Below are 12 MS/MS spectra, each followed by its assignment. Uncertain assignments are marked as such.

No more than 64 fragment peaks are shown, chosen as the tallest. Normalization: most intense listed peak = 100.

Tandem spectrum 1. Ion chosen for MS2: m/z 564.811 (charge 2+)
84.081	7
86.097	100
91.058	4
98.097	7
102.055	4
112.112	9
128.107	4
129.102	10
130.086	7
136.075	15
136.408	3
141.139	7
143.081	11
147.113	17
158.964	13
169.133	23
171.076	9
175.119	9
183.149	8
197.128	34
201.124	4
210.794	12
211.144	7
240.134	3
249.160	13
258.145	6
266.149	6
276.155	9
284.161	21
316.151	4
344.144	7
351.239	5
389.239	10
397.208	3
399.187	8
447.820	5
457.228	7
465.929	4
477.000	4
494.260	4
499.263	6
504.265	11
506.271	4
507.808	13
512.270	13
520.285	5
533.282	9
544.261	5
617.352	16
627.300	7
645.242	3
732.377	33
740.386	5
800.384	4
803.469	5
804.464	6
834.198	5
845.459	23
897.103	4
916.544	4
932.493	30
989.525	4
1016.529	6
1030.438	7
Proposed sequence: (+26)-IGSLDIDLEK, probability 0.90
Calculated mass: 1127.6074 Da | Observed mass: 1127.607 Da
Fragment assignments:
84.081	imm(K-NH3)
86.097	imm(L/I)
102.055	imm(E)
112.112	a1
129.102	y1-H2O
130.086	y1-NH3
147.113	y1
169.133	a2
197.128	b2
201.124	internal SL
258.145	y2-H2O
266.149	b3-H2O
276.155	y2
284.161	b3
316.151	internal SLD
344.144	internal DID
389.239	y3
457.228	internal LDID
494.260	b5-H2O
504.265	y4
512.270	b5
617.352	y5
732.377	y6
740.386	b7
845.459	y7
932.493	y8
989.525	y9

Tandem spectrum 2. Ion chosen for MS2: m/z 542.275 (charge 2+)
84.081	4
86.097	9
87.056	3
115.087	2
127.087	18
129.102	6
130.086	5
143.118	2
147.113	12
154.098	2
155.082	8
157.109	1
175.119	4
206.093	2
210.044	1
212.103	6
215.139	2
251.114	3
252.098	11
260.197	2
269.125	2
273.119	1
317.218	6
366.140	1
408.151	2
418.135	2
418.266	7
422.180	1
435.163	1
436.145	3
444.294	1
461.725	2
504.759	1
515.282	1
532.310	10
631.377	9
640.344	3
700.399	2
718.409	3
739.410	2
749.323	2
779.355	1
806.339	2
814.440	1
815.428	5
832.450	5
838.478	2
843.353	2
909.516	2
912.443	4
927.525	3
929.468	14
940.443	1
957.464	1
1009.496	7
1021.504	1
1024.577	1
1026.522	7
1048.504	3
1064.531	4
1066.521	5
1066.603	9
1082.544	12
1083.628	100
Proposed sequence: GPNN(-nh3)SVNTGIK, probability 0.40 or GPN(-nh3)NSVNTGIK, probability 0.35
Localization is not certain.
Observed mass: 1082.535 Da
Fragment assignments, taking the likeliest candidate:
84.081	imm(K-NH3)
86.097	imm(L/I)
87.056	imm(N)
127.087	a2
129.102	y1-H2O
130.086	y1-NH3
147.113	y1
155.082	b2
212.103	internal PN
251.114	b3-H2O
252.098	b3-NH3
260.197	y2
269.125	b3
273.119	internal NTG
317.218	y3
366.140	b4
418.266	y4
435.163	b5-H2O
436.145	b5-NH3
504.759	y10-H2O^2
515.282	y5-NH3
532.310	y5
631.377	y6
700.399	y7-H2O
718.409	y7
749.323	b8-H2O
806.339	b9-H2O
815.428	y8
912.443	y9-NH3
929.468	y9
1009.496	y10-NH3
1026.522	y10

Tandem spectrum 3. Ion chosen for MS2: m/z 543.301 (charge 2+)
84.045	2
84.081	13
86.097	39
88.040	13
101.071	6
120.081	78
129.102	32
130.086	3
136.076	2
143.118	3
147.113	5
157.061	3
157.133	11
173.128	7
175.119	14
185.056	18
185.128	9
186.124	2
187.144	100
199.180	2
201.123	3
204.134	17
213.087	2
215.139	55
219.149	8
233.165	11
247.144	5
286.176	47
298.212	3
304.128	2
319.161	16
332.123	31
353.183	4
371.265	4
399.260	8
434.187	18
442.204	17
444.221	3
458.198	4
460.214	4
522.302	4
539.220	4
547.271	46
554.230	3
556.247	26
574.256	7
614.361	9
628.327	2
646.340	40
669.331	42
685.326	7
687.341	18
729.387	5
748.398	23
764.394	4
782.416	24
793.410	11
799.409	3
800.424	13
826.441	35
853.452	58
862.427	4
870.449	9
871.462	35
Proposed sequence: TLAILNP(ox)GDR, probability 0.70
Observed mass: 1084.587 Da
Fragment assignments:
86.097	imm(L/I)
88.040	imm(D)
157.133	internal LA-CO
175.119	y1
185.128	internal LA
187.144	a2
215.139	b2
286.176	b3
298.212	internal LAI
371.265	a4
399.260	b4
442.204	y4-H2O
460.214	y4
556.247	y5-H2O
574.256	y5
669.331	y6-H2O
687.341	y6
782.416	y7-H2O
800.424	y7
853.452	y8-H2O
871.462	y8

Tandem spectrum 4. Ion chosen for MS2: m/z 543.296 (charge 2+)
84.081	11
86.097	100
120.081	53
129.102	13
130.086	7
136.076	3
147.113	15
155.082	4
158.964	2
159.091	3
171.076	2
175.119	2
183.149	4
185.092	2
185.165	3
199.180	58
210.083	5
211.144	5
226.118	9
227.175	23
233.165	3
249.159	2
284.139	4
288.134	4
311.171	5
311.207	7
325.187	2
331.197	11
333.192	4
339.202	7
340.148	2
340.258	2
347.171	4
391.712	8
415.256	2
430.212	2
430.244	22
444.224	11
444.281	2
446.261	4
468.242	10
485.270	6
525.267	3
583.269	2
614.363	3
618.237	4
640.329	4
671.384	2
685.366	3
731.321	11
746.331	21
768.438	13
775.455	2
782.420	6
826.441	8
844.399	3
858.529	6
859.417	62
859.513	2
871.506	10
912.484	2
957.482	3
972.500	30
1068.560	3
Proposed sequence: LLIYDIGEK plus a sodium ion in place of a proton (+21.982 Da), site not determined, probability 0.90
Observed mass: 1084.577 Da
Fragment assignments:
84.081	imm(K-NH3)
86.097	imm(L/I)
129.102	y1-H2O
130.086	y1-NH3
136.076	imm(Y)
147.113	y1
199.180	a2
227.175	b2
340.258	b3
430.212	y7^2
446.261	y4
583.269	y5
640.329	b5
746.331	y6
859.417	y7
972.500	y8

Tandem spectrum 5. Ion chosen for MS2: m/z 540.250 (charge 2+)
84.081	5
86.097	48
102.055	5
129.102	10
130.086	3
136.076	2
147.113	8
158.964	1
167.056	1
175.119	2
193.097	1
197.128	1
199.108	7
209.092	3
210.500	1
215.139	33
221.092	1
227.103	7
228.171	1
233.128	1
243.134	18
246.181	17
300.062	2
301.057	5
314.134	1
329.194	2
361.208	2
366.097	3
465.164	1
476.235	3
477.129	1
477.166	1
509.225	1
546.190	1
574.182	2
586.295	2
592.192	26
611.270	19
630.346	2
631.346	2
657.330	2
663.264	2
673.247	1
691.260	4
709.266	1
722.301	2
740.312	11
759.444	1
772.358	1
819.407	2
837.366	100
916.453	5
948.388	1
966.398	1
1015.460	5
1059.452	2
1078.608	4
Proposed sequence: IEPESM(diox)DVK, probability 0.85
Calculated mass: 1078.4852 Da | Observed mass: 1078.485 Da
Fragment assignments:
84.081	imm(K-NH3)
86.097	imm(L/I)
102.055	imm(E)
129.102	y1-H2O
130.086	y1-NH3
147.113	y1
199.108	internal EP-CO
209.092	internal EP-H2O
215.139	a2
227.103	internal EP
228.171	y2-H2O
243.134	b2
246.181	y2
314.134	internal PES
361.208	y3
366.097	internal SM(diox)D
465.164	internal SM(diox)DV
477.166	internal PESM(diox)
592.192	internal PESM(diox)D
611.270	y5
691.260	internal PESM(diox)DV
722.301	y6-H2O
740.312	y6
837.366	y7

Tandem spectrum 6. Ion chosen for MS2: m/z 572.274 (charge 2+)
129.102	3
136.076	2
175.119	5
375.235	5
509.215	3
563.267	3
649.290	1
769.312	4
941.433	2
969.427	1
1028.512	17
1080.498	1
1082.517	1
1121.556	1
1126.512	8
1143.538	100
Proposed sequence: DAYKPGDSIR with a sodium ion in place of a proton (+21.982 Da) (unlocalised), probability 0.40
Observed mass: 1142.533 Da
Fragment assignments:
136.076	imm(Y)
175.119	y1
375.235	y3
563.267	prec-H2O^2
649.290	y6-NH3
769.312	b7
941.433	a9
969.427	b9
1028.512	y9
1143.538	prec

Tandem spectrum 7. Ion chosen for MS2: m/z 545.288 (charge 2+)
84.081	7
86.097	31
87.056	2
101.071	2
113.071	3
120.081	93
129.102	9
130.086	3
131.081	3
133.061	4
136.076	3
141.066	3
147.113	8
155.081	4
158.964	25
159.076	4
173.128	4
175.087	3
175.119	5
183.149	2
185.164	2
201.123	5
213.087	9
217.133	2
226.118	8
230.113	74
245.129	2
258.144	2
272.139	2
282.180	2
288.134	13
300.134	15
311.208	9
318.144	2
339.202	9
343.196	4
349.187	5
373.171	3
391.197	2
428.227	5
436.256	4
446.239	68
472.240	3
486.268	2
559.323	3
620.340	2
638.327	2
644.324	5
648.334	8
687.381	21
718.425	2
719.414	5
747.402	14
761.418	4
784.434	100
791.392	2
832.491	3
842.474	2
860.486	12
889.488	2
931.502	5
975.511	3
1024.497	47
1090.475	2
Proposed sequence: GTFPGAIPW(ox)K, probability 0.75
Observed mass: 1088.561 Da
Fragment assignments:
84.081	imm(K-NH3)
86.097	imm(L/I)
120.081	imm(F)
129.102	y1-H2O
130.086	y1-NH3
131.081	a2
141.066	b2-H2O
147.113	y1
155.081	internal PG
159.076	b2
217.133	internal FP-CO
226.118	internal PGA
245.129	internal FP
272.139	internal PW(ox)-CO
282.180	internal AIP
288.134	b3-H2O
300.134	internal PW(ox)
339.202	internal PGAI
349.187	y2
428.227	y3-H2O
436.256	internal PGAIP
446.239	y3
559.323	y4
638.327	internal PGAIPW(ox)
687.381	y6
784.434	y7
931.502	y8

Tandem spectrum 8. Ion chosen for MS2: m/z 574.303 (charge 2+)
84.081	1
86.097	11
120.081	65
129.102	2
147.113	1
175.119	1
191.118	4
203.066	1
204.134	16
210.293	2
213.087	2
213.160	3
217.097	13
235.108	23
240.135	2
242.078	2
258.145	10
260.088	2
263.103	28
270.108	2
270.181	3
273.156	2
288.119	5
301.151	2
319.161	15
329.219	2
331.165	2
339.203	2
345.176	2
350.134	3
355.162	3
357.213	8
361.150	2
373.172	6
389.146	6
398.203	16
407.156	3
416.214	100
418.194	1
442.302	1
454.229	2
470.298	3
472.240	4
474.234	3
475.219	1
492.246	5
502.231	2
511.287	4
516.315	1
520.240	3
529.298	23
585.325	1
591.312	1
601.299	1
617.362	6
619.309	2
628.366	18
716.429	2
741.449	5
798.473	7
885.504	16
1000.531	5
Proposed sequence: FDSGLVLPN(deam)GK, probability 0.99
Calculated mass: 1146.5921 Da | Observed mass: 1146.591 Da
Fragment assignments:
84.081	imm(K-NH3)
86.097	imm(L/I)
120.081	imm(F)
129.102	y1-H2O
147.113	y1
203.066	internal DS
204.134	y2
213.087	internal PN(deam)
213.160	internal LV
235.108	a2
240.135	internal SGL-H2O
242.078	internal DSG-H2O
258.145	internal SGL
260.088	internal DSG
263.103	b2
270.108	internal PN(deam)G
270.181	internal GLV
301.151	y3-H2O
319.161	y3
350.134	b3
357.213	internal SGLV
373.172	internal DSGL
389.146	b4-H2O
398.203	y4-H2O
407.156	b4
416.214	y4
492.246	a5
502.231	b5-H2O
520.240	b5
529.298	y5
591.312	a6
601.299	b6-H2O
619.309	b6
628.366	y6
741.449	y7
798.473	y8
885.504	y9
1000.531	y10

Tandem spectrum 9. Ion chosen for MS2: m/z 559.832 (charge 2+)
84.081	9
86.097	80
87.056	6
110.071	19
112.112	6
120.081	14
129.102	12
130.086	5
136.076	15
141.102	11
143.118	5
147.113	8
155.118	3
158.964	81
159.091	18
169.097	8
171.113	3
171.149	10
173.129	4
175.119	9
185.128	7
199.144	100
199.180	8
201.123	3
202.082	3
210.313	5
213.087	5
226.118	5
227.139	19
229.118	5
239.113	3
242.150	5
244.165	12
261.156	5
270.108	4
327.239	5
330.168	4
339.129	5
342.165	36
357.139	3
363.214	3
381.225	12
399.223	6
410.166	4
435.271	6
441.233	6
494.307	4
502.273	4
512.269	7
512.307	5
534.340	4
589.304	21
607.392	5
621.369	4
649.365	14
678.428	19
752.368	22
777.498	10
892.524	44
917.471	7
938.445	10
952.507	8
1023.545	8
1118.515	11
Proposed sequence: (+26)-SIDVAILHPK, probability 0.80
Observed mass: 1117.649 Da
Fragment assignments:
84.081	imm(K-NH3)
86.097	imm(L/I)
110.071	imm(H)
129.102	y1-H2O
130.086	y1-NH3
143.118	internal VA-CO
147.113	y1
171.113	internal VA
185.128	internal AI
199.144	a2
201.123	internal ID-CO
227.139	b2
229.118	internal ID
244.165	y2
342.165	b3
363.214	y3-H2O
381.225	y3
399.223	internal IDVA
435.271	internal AILH
441.233	b4
494.307	y4
512.269	b5
607.392	y5
678.428	y6
777.498	y7
892.524	y8

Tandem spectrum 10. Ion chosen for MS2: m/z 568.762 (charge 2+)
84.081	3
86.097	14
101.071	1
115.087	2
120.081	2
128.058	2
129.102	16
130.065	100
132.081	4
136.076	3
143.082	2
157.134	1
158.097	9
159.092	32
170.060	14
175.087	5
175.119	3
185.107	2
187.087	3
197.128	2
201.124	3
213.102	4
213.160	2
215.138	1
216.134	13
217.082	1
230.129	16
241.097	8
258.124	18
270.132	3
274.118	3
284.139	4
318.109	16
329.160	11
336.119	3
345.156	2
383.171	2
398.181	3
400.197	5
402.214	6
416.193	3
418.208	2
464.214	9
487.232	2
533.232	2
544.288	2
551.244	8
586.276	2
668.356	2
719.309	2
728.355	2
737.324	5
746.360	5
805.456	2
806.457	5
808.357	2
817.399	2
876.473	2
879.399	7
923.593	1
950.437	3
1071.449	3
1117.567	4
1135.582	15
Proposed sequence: WAAAWSKW(ox)D, probability 0.75
Observed mass: 1135.509 Da
Fragment assignments:
84.081	imm(K-NH3)
159.092	imm(W)
230.129	a2
258.124	b2
318.109	y2-H2O
329.160	b3
336.119	y2
345.156	internal AWS
400.197	b4
402.214	internal WSK
416.193	internal AAWS
418.208	internal SKW(ox)
464.214	y3
533.232	y4-H2O
551.244	y4
586.276	b5
719.309	y5-H2O
737.324	y5
808.357	y6
879.399	y7
950.437	y8

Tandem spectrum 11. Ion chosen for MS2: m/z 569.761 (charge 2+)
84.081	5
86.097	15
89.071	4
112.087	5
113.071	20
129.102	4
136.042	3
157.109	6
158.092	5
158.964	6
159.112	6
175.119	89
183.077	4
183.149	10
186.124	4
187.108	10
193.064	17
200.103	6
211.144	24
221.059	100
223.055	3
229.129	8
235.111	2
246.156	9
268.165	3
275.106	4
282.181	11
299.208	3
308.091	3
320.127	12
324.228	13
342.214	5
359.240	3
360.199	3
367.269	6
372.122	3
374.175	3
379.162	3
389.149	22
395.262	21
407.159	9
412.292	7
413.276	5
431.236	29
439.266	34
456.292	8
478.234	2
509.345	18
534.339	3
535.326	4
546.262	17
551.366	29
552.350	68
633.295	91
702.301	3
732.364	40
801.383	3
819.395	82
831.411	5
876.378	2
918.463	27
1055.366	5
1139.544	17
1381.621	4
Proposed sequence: GM(diox)VSVSDANAR, probability 0.85
Calculated mass: 1137.5084 Da | Observed mass: 1137.507 Da
Fragment assignments:
112.087	imm(R-NH3)
157.109	y1-H2O
158.092	y1-NH3
159.112	internal VS-CO
175.119	y1
187.108	internal VS
193.064	a2
221.059	b2
229.129	y2-NH3
246.156	y2
320.127	b3
360.199	y3
379.162	a4
389.149	b4-H2O
407.159	b4
431.236	y4
546.262	y5
633.295	y6
732.364	y7
801.383	y8-H2O
819.395	y8
918.463	y9

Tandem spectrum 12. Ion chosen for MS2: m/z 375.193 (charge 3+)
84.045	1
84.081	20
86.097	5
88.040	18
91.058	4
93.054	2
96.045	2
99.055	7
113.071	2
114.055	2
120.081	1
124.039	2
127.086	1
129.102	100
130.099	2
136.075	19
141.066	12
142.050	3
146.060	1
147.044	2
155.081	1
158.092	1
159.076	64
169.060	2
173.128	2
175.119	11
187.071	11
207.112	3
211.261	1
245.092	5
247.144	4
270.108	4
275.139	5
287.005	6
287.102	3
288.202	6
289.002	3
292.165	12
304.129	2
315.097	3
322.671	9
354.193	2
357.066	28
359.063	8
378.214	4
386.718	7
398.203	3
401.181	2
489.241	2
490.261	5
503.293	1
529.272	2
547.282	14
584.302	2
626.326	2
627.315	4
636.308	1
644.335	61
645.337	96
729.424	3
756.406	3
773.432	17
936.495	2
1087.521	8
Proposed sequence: DAYKPGDSIR selected as M+2, probability 0.99
Calculated mass: 1120.5513 Da | Observed mass: 1122.557 Da (M+2 peak)
Fragment assignments:
84.081	imm(K-NH3)
86.097	imm(L/I)
88.040	a1
136.075	imm(Y)
158.092	y1-NH3
159.076	a2
169.060	b2-H2O
175.119	y1
187.071	b2
270.108	internal PGD
288.202	y2
322.671	y6^2
386.718	y7^2
398.203	internal KPGD
490.261	y4
529.272	y5-H2O
547.282	y5
626.326	y6-H2O
644.335	y6
645.337	y6 M+1

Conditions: The sample under study is from Candidatus Nitrosocaldus cavascurensis. The study investigates the subunit composition of the archaeal ammonia monooxygenase (AMO) complex using blue-native PAGE complexome profiling of membrane protein complexes. This dataset covers the thermophilic ammonia-oxidizing archaeon Nitrosocaldus cavascurensis, grown as a bioreactor batch culture; selected gel bands from one membrane preparation were analysed by mass spectrometry. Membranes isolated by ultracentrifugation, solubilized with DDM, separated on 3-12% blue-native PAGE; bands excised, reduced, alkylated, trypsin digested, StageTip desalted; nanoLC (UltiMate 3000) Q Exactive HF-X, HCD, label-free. Digestion was done with trypsin. Note that fragments of known charge are reported as if singly charged.